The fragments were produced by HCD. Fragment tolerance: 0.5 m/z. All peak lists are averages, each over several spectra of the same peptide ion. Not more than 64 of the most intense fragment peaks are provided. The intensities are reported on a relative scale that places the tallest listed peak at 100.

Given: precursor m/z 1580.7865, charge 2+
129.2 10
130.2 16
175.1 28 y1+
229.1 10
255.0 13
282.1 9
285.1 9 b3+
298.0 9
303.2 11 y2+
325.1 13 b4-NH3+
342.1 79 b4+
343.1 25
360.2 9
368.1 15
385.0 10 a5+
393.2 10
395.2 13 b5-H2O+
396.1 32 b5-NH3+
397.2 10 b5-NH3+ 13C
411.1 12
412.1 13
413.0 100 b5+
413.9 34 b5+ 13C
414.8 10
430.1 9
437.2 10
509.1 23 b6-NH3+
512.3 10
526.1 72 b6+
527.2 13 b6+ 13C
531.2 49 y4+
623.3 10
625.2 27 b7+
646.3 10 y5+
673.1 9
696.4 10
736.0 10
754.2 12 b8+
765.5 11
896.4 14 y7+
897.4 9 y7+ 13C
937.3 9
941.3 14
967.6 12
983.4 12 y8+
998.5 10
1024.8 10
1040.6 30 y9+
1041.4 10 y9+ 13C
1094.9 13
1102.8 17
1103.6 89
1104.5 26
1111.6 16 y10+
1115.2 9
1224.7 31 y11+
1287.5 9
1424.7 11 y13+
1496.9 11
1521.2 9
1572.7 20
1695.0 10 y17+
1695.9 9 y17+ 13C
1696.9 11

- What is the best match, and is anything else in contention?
  (ac)-AGNGAIVESDPLNWGAAAAELAGSHLDEVKR
Match probability: 0.99

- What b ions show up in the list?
  b3, b4, b5, b6, b7 and b8.

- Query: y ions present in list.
  y1, y2, y4, y5, y7, y8, y9, y10, y11, y13 and y17.

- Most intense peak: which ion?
  The ion b5+ accounts for m/z 413.0: the first 5 residues (AGNGA), charge 1+.

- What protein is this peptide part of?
  Phenylalanine/tyrosine ammonia-lyase (PAL1, Q8VXG7), residues 2 to 32.